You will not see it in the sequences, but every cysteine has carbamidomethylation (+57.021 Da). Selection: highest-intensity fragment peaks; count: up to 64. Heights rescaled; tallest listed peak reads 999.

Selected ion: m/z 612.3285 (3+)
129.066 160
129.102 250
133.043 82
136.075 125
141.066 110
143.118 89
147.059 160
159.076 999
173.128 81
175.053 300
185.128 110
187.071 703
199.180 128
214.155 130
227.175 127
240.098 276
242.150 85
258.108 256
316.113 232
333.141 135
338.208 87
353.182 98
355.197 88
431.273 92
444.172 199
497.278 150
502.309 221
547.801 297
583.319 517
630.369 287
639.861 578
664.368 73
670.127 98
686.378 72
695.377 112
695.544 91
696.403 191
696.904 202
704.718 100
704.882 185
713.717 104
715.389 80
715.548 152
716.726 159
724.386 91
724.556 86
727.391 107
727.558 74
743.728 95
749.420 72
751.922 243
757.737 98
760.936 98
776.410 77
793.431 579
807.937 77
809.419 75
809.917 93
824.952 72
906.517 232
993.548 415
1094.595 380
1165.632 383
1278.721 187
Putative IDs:
- DAEQILATSLYQARQK (high)
Modifications: none; Calculated monoisotopic mass: 1833.9585 Da; Matched intensity: 71%; Backbone bonds with an ion: 12 of 15; From protein: Mediator of RNA polymerase II transcription subunit 4 (LOC113496803, A0A7E5VUE4); Position in protein: 96-111; Precursor neutral mass: 1833.964 Da
Fragment annotation:
129.066 160 n/a
129.102 250 y1-H2O
133.043 82 n/a
136.075 125 imm Y
141.066 110 n/a
143.118 89 n/a
147.059 160 n/a
159.076 999 a2
173.128 81 n/a
175.053 300 n/a
185.128 110 internal LA
187.071 703 b2
199.180 128 internal IL-CO
214.155 130 internal QI-CO
227.175 127 internal IL
240.098 276 internal EQ-H2O
242.150 85 internal QI
258.108 256 internal EQ
316.113 232 b3
333.141 135 n/a
338.208 87 n/a
353.182 98 n/a
355.197 88 n/a
431.273 92 y3
444.172 199 b4
497.278 150 y8^2
502.309 221 y4
547.801 297 y9^2
583.319 517 y10^2
630.369 287 y5
639.861 578 y11^2
664.368 73 n/a
670.127 98 n/a
686.378 72 n/a
695.377 112 n/a
695.544 91 n/a
696.403 191 y12^2
696.904 202 y12^2+i
704.718 100 n/a
704.882 185 n/a
713.717 104 n/a
715.389 80 n/a
715.548 152 n/a
716.726 159 n/a
724.386 91 n/a
724.556 86 n/a
727.391 107 n/a
727.558 74 n/a
743.728 95 n/a
749.420 72 n/a
751.922 243 y13-NH3^2
757.737 98 n/a
760.936 98 n/a
776.410 77 y6-NH3
793.431 579 y6
807.937 77 n/a
809.419 75 n/a
809.917 93 n/a
824.952 72 y14^2
906.517 232 y7
993.548 415 y8
1094.595 380 y9
1165.632 383 y10
1278.721 187 y11

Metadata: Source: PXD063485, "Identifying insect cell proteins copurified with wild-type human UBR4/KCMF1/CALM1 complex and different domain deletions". Origin (species): Trichoplusia ni. The sample: strain: High Five cells; material: purified recombinant human UBR4/KCMF1/CALM1 complex with copurified insect proteins; extract: HisTrap affinity and size-exclusion purification. The peptides come from proteins digested with trypsin. Note that the data were acquired on Orbitrap Exploris 480 with HCD fragmentation.